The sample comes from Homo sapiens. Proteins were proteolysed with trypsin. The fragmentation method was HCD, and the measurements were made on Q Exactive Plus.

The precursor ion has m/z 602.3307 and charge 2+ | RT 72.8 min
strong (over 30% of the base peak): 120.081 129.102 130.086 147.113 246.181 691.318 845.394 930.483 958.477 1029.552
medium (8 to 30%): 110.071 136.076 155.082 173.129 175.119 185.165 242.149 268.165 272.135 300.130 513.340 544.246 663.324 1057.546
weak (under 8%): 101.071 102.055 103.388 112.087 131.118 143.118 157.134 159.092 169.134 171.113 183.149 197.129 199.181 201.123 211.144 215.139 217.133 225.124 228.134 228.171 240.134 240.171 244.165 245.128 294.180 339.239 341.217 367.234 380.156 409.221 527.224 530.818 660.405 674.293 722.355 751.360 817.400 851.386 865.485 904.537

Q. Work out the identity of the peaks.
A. {"y1 +K": 147.113, "y2 +V": 246.181, "y5 +PGL": 513.340, "y6 +F": 660.405, "y8 +PF": 904.537, "y9^2 +R": 530.818, "b2 +[+27.9949]-DR": 300.130, "b4 +PF": 544.246, "b5 +F": 691.318, "b7 +PG": 845.394, "b8 +L": 958.477, "b9 +V": 1057.546, "y1-H2O": 129.102, "y1-NH3": 130.086, "y2-H2O": 228.171, "b3-NH3": 380.156, "b4-NH3": 527.224, "b5-NH3": 674.293, "a2": 272.135, "a5": 663.324, "a7": 817.400, "a8": 930.483, "a9": 1029.552, "int. GL-CO": 143.118, "int. PG": 155.082, "int. GL": 171.113, "int. PF-CO": 217.133, "int. PF": 245.128, "int. PGL": 268.165, "int. PGLV": 367.234, "immonium R-NH3": 112.087, "immonium F": 120.081}

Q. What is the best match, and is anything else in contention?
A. [+27.9949]-DRPFFPGLVK
Certainty: 85%
Alternative assignments: something else (15%)

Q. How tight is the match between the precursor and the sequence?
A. m/z (calc) = 602.3297; error = +1.7 ppm.

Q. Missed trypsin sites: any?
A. No site was missed.

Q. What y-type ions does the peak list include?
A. y1, y2, y5, y6, y8 and y9.